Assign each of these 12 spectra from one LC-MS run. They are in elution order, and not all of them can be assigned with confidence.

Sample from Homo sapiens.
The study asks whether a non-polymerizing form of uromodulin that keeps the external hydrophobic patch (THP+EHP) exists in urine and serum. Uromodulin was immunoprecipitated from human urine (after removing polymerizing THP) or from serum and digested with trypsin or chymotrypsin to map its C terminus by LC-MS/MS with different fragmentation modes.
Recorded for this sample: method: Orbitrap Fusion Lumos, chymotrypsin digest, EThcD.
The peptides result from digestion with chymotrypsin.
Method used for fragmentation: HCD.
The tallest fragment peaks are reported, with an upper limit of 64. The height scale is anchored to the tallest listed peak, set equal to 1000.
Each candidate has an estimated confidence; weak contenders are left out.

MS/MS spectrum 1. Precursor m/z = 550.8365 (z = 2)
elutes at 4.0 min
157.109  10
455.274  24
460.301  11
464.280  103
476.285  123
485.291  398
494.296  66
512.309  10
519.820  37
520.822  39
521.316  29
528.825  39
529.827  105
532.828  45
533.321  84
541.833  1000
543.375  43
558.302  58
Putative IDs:
#1 RTGKDRVRL [0.70]
Identified fragments: y(8)-17(2+) 464.280, b(8)-18(2+) 476.285, b(8)(2+) 485.291, parent-18(2+) 541.833, y(4) 543.375, b(5) 558.302

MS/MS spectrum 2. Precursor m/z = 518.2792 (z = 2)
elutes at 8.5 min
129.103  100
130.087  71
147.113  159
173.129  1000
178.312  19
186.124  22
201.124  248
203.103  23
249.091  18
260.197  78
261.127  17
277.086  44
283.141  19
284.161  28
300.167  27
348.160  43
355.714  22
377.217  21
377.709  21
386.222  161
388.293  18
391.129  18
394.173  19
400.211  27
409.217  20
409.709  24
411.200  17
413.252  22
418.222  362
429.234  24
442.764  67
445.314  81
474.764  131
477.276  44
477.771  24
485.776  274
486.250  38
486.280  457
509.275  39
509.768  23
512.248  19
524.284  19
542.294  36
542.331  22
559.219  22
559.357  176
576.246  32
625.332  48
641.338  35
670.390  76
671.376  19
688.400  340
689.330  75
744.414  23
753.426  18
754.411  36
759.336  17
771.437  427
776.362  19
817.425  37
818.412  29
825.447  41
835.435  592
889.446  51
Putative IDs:
#1 SLM(ox)ENGKIK [0.99]
Calculated monoisotopic mass: 1034.5430 Da
Identified fragments: y(1)-18 129.103, y(1)-17 130.087, y(1) 147.113, a(2) 173.129, GK internal 186.124, b(2) 201.124, M(ox)E-28 internal 249.091, y(2) 260.197, LM(ox) internal 261.127, M(ox)E internal 277.086, b(3)-64 284.161, NGK internal 300.167, b(3) 348.160, y(7)-64(2+) 386.222, y(3) 388.293, M(ox)EN internal 391.129, y(7)-18(2+) 409.217, y(7)-17(2+) 409.709, NGKI internal 413.252, y(7)(2+) 418.222, y(8)-64(2+) 442.764, y(4) 445.314, y(8)(2+) 474.764, parent-64(2+) 486.280, parent-18(2+) 509.275, parent-17(2+) 509.768, y(5)-17 542.331, y(5) 559.357, y(6)-18 670.390, y(6)-17 671.376, y(6) 688.400, b(7)-17 759.336, y(7)-64 771.437, b(7) 776.362, y(7)-18 817.425, y(7)-17 818.412, b(8)-64 825.447, y(7) 835.435, b(8) 889.446

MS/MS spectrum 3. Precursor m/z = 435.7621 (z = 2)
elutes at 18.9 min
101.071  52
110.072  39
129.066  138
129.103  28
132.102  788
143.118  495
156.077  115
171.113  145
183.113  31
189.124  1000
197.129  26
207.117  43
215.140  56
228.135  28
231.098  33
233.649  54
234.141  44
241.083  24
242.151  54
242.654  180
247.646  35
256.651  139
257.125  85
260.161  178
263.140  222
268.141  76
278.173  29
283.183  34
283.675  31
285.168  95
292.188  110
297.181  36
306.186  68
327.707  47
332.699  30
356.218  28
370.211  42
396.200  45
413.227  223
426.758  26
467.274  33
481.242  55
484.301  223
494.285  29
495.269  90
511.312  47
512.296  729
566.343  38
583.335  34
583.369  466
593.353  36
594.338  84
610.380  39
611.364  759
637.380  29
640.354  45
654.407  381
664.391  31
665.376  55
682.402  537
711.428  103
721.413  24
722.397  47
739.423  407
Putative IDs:
#1 QRQVVAGL [0.99]
Calculated monoisotopic mass: 869.5083 Da
Identified fragments: a(1) 101.071, AG internal 129.066, y(1) 132.102, y(2)-18 171.113, y(2) 189.124, QV internal 228.135, y(3)-18 242.151, b(4)-18(2+) 247.646, b(4)(2+) 256.651, y(3) 260.161, b(2)-17 268.141, b(2) 285.168, b(5)-18(2+) 297.181, b(5)(2+) 306.186, b(6)-18(2+) 332.699, b(3)-17 396.200, b(3) 413.227, parent-18(2+) 426.758, a(4) 484.301, b(4)-18 494.285, b(4)-17 495.269, b(4) 512.296, a(5) 583.369, b(5)-18 593.353, b(5)-17 594.338, b(5) 611.364, a(6) 654.407, b(6)-18 664.391, b(6)-17 665.376, b(6) 682.402, a(7) 711.428, b(7)-18 721.413, b(7)-17 722.397, b(7) 739.423

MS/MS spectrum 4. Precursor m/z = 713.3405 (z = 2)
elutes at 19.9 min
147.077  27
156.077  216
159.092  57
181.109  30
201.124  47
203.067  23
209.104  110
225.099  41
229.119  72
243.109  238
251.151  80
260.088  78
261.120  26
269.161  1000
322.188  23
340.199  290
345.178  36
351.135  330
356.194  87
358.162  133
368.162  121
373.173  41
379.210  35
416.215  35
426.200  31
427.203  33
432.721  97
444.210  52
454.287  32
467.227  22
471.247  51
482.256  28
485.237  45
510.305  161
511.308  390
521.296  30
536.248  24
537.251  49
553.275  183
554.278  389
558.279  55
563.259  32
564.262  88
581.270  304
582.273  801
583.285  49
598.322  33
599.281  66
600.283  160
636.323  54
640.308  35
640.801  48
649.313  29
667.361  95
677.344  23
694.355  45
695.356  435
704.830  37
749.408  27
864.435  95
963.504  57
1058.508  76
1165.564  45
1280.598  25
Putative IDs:
#1 RNLHDLDVSDNQ [0.90]
Calculated monoisotopic mass: 1424.6644 Da
Identified fragments: y(1) 147.077, y(2)-18 243.109, y(2) 261.120, b(7)(2+) 432.721, b(8)(2+) 482.256, b(4) 521.296, b(10)(2+) 583.285, b(5) 636.323, b(11)(2+) 640.308, parent-17(2+) 704.830, b(6) 749.408, b(7) 864.435, b(8) 963.504, b(10) 1165.564

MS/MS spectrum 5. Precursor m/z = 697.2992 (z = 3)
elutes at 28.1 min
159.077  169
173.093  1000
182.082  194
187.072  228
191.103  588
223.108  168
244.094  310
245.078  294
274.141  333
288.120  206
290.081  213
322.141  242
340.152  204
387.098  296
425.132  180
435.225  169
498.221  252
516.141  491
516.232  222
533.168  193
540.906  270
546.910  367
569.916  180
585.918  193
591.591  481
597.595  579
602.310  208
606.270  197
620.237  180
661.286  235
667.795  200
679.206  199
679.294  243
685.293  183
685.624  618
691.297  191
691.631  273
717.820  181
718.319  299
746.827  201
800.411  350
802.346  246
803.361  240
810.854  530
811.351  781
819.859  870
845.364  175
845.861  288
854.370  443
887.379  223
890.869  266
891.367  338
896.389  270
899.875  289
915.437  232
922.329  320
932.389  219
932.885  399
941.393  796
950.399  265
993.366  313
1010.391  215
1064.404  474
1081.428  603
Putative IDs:
#1 QDC(cam)EYKDAAKAATGEC(cam)TAT [0.90]
Calculated monoisotopic mass: 2088.8728 Da
Identified fragments: TG internal 159.077, y(2)-18 173.093, DA internal 187.072, y(2) 191.103, b(2) 244.094, y(3)-18 274.141, TGE internal 288.120, C(cam)E internal 290.081, b(3)-17 387.098, b(4)-17 516.141, b(4) 533.168, y(6)-18 620.237, b(12)-17(2+) 667.795, b(5)-17 679.206, parent-18(3+) 691.297, parent-17(3+) 691.631, b(13)-18(2+) 717.820, b(13)-17(2+) 718.319, b(14)-17(2+) 746.827, b(15)-18(2+) 810.854, b(15)-17(2+) 811.351, b(15)(2+) 819.859, b(16)-18(2+) 890.869, b(16)-17(2+) 891.367, b(16)(2+) 899.875, b(7)-17 922.329, b(17)-18(2+) 941.393, b(17)(2+) 950.399, b(8)-17 993.366, b(8) 1010.391, b(9)-17 1064.404, b(9) 1081.428

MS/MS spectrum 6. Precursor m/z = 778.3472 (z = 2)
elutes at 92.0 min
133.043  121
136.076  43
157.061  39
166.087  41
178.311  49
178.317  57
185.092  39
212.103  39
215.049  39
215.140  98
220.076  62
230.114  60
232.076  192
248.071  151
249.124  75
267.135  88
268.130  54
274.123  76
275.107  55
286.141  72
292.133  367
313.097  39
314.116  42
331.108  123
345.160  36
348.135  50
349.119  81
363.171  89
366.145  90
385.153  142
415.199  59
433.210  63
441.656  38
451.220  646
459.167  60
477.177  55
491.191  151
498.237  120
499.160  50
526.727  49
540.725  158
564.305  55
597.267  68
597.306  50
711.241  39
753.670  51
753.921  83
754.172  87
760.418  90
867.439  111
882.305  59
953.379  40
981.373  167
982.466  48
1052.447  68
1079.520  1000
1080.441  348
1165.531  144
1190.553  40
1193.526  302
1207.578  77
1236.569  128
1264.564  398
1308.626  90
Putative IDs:
#1 C(cam)STQPDGNVVIAC(cam)L plus a sodium ion in place of a proton (+21.982 Da), site not determined [0.90]
Identified fragments: a(1) 133.043, TQ-18 internal 212.103, a(2) 220.076, TQ internal 230.114, AC(cam) internal 232.076, b(2) 248.071, y(2)-18 274.123, y(2) 292.133, b(3)-18 331.108, y(3)-18 345.160, b(3) 349.119, y(3) 363.171, b(4)-18 459.167, b(4) 477.177, b(6) 711.241, b(8) 882.305, a(9) 953.379, b(9) 981.373, y(9) 982.466, a(10) 1052.447, y(10) 1079.520, b(10) 1080.441, a(11) 1165.531, y(11)-17 1190.553, b(11) 1193.526, y(11) 1207.578, a(12) 1236.569, b(12) 1264.564, y(12) 1308.626

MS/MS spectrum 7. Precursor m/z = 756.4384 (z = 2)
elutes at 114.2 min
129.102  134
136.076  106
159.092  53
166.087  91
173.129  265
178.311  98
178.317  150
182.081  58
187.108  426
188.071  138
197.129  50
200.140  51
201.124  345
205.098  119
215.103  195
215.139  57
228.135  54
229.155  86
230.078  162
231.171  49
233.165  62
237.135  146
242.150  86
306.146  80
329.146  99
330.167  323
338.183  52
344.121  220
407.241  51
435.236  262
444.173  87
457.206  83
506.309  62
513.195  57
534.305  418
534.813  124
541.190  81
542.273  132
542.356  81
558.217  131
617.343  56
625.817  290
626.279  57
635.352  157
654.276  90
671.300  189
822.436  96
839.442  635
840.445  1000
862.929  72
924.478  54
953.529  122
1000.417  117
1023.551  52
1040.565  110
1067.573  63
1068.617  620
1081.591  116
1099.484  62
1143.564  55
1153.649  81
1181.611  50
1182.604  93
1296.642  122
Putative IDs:
#1 SIELPNTGRIGQLL isolated at M+1 [0.40]
Identified fragments: a(2) 173.129, b(2) 201.124, b(3) 330.167, y(10)(2+) 534.813, y(10) 1068.617

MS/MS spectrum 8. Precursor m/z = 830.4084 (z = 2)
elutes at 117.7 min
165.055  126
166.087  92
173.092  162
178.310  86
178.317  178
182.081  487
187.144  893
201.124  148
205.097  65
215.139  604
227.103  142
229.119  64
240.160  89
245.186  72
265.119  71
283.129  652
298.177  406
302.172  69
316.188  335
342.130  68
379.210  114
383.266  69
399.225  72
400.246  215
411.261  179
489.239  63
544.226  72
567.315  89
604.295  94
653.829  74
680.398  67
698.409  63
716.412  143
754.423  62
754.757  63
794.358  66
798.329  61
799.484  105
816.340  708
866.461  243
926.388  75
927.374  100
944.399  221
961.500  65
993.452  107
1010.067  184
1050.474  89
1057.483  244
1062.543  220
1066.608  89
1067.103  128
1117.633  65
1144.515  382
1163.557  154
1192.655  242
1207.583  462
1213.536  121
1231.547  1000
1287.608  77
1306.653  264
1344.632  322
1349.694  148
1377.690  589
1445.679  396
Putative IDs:
#1 TLTISSLQPEDVATY with a sodium ion in place of a proton (+21.982 Da); the site is not settled [0.90]
Identified fragments: AT internal 173.092, y(1) 182.081, a(2) 187.144, IS internal 201.124, b(2) 215.139, PE internal 227.103, y(2)-18 265.119, y(2) 283.129, b(3)-18 298.177, TIS internal 302.172, b(3) 316.188, b(4)-18 411.261, b(7)-18 698.409, y(7)-18 798.329, y(7) 816.340, y(8)-18 926.388, y(8)-17 927.374, y(8) 944.399, y(9) 1057.483, y(10) 1144.515, b(11) 1207.583, y(11)-18 1213.536, y(11) 1231.547, b(12) 1306.653, y(12) 1344.632, a(13) 1349.694, b(13) 1377.690, y(13) 1445.679

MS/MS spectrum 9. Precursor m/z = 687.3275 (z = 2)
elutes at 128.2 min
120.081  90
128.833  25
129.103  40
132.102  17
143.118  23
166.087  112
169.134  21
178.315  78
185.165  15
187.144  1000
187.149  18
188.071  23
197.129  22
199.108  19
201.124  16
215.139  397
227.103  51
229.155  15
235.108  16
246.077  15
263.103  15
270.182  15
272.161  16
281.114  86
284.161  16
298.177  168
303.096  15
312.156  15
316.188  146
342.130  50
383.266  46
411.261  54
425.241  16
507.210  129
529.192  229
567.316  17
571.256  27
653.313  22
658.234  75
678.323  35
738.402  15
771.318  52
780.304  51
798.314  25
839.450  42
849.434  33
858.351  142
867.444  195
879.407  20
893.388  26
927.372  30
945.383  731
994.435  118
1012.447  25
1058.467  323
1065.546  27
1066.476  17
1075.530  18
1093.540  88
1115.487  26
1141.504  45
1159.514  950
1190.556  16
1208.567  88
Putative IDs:
#1 TLTISSLEPEDF with a sodium ion in place of a proton (+21.982 Da) (unlocalised) [0.90]
Identified fragments: imm(F) 120.081, y(1) 166.087, a(2) 187.144, b(2)-18 197.129, EP-28 internal 199.108, IS internal 201.124, b(2) 215.139, EP internal 227.103, y(2)-18 263.103, y(2) 281.114, b(3)-18 298.177, b(3) 316.188, b(4)-18 411.261, y(4) 529.192, y(5) 658.234, parent-18(2+) 678.323, y(6) 771.318, y(7) 858.351, y(8)-18 927.372, y(8) 945.383, y(9) 1058.467, a(10) 1065.546, b(10)-18 1075.530, b(10) 1093.540, y(10)-18 1141.504, y(10) 1159.514, b(11)-18 1190.556, b(11) 1208.567

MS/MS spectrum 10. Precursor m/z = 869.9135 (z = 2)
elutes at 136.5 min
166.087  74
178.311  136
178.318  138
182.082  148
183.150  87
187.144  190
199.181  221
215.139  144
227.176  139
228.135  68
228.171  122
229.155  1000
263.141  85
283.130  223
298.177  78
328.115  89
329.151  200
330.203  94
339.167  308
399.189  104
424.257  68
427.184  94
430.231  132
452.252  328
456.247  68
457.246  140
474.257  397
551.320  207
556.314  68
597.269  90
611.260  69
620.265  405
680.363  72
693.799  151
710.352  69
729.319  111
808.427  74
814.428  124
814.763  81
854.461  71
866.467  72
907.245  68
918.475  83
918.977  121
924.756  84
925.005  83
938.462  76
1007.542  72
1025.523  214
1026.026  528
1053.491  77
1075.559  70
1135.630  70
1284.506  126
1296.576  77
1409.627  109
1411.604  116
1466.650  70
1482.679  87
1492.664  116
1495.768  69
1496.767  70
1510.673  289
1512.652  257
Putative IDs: not identified

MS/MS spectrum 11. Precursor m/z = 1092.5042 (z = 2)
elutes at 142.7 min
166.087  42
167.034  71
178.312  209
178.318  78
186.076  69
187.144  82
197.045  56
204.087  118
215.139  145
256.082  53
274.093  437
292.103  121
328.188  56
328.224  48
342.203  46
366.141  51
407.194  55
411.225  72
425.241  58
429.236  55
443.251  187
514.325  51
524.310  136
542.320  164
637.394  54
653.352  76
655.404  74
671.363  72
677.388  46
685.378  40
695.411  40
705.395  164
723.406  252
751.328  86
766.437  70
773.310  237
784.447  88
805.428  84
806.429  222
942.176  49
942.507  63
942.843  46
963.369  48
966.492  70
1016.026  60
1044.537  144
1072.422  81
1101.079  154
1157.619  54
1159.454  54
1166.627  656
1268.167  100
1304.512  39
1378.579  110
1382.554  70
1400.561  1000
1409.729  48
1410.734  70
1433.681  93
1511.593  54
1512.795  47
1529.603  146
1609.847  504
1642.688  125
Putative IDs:
#1 TLLDVLEPGSSPSDPTDTGNF, carrying a sodium ion in place of a proton (+21.982 Da) at an undetermined site [0.90]
Identified fragments: y(1) 166.087, a(2) 187.144, b(2) 215.139, LDV internal 328.188, b(3) 328.224, LLD internal 342.203, b(4)-18 425.241, b(4) 443.251, a(5) 514.325, b(5)-18 524.310, b(5) 542.320, b(6)-18 637.394, b(6) 655.404, y(7) 751.328, b(7)-18 766.437, b(7) 784.447, y(10) 1072.422, y(11) 1159.454, y(14)-18 1382.554, y(14) 1400.561, b(14) 1433.681, y(15)-18 1511.593, y(15) 1529.603, y(16) 1642.688

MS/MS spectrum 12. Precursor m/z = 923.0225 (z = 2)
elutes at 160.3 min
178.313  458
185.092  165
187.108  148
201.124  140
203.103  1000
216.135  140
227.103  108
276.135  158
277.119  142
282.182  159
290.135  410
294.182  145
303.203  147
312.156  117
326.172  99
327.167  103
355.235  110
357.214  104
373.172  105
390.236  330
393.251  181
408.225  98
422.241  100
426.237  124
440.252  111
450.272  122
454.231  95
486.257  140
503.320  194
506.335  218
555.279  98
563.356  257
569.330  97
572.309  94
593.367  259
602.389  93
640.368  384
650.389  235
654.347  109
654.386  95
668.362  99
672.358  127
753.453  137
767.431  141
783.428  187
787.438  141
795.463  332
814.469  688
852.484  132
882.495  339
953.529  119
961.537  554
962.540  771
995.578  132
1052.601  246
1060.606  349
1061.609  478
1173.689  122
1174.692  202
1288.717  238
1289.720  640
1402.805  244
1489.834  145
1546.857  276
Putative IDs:
#1 VSIGSIDIVFPDVISKGV [0.99]
Calculated monoisotopic mass: 1844.0295 Da
Identified fragments: b(2) 187.108, b(3)-18 282.182, y(3) 303.203, PDV internal 312.156, b(4) 357.214, GSID internal 373.172, y(4) 390.236, b(5)-18 426.237, y(5) 503.320, y(6) 602.389, PDVISK internal 640.368, b(7)-18 654.347, b(7) 672.358, b(8)-18 767.431, y(8) 814.469, y(9) 961.537, y(10) 1060.606, y(11) 1173.689, y(12) 1288.717